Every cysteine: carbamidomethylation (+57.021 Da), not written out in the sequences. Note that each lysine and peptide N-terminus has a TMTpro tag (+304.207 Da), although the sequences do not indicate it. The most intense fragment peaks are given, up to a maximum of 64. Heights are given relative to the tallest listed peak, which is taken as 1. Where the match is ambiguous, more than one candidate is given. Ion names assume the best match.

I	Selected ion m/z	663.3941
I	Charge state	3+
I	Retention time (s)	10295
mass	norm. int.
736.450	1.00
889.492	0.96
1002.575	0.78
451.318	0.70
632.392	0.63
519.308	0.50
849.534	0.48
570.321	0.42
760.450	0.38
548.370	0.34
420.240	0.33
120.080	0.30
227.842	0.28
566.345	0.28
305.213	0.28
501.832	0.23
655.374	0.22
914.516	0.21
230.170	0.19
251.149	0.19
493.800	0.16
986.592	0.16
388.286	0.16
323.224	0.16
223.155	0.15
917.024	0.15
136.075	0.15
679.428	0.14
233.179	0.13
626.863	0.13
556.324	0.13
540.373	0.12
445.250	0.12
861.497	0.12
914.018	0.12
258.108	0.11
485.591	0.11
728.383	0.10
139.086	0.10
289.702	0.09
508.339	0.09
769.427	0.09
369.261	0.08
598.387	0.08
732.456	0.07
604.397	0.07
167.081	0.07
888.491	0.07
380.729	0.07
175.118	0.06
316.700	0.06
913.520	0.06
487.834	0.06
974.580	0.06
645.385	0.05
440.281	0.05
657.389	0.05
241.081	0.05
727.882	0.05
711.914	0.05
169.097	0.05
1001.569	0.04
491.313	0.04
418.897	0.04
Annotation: int. LH-28 (223.155) | int. LH (251.149) | int. QE (258.108) | cleaved tag (305.213) | b1 (420.240) | y1 (451.318) | a2 (491.313) | y6^2+ (493.800) | b2 (519.308) | y2 (566.345) | b7^2+ (570.321) | a3 (604.397) | b8^2+ (626.863) | b3 (632.392) | b9^2+ (655.374) | parent-18^3+ (657.389) | y3 (679.428) | b10^2+ (711.914) | a4 (732.456) | y4 (736.450) | b4 (760.450) | b11^2+ (769.427) | y5 (849.534) | a5 (861.497) | b5 (889.492) | a6 (974.580) | y6 (986.592) | b6 (1002.575)
Ranked matches:
#1 DVIQELHLGLDK (99%)
PTMs: only the fixed ones; Molecular formula: C77[13C]14H152N18[15N]4O26; Monoisotopic mass: 1987.1599 Da; Precursor error: +0.3 ppm; Intensity explained: 67%; Bond coverage: 11 of 11; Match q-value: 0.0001; Taxon: Homo sapiens; Measured neutral mass: 1987.160 Da

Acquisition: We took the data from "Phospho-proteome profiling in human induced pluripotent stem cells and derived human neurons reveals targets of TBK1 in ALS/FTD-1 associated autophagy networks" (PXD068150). The sample was obtained from Homo sapiens. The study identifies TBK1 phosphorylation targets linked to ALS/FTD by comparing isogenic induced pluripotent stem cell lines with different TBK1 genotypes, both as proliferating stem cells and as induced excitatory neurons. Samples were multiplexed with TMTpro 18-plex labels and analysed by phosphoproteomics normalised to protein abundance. Experimental condition: method: TMTpro 18-plex, Orbitrap HCD MS2. The digest was prepared with trypsin. Which fragmentation method? HCD.